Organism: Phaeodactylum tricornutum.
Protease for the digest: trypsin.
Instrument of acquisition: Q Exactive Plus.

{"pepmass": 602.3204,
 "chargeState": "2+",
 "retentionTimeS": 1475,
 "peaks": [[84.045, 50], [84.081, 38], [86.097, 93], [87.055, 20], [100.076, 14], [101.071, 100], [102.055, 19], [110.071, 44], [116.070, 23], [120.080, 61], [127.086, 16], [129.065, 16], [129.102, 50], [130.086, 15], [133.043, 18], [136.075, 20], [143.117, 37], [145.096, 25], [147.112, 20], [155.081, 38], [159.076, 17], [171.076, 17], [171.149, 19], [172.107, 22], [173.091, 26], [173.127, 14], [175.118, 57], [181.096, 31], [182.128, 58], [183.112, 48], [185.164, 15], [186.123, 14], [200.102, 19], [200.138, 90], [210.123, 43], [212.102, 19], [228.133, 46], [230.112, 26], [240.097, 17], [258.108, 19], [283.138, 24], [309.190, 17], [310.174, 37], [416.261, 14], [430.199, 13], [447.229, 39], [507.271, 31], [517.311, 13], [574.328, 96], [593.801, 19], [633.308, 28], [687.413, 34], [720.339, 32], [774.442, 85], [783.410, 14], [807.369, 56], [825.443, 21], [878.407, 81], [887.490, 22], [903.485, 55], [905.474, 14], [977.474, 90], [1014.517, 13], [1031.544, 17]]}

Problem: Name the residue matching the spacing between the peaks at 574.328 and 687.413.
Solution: The residue matching the gap of 113.085 is leucine or isoleucine (L/I), residue mass 113.084.

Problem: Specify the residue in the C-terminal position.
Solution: Arginine (R)

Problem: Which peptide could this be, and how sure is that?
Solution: ATQESLGTLQR
Chance of being right: 0.99

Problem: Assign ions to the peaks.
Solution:
84.045 → immonium E-18
86.097 → immonium L/I
101.071 → immonium Q
102.055 → immonium E
145.096 → a2
155.081 → b2-18
173.091 → b2
175.118 → y1
283.138 → b3-18
416.261 → y3
507.271 → y9-18^2+
517.311 → y4
574.328 → y5
593.801 → precursor-17^2+
687.413 → y6
774.442 → y7
903.485 → y8
1014.517 → y9-17
1031.544 → y9

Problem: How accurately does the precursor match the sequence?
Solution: The expected m/z is 602.3200, making the error +0.6 ppm.

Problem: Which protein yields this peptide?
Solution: Uncharacterized protein (PTTT1_LOCUS24398, A0A8J9TDA9), residues 91 to 101.

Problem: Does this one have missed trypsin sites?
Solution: It has none.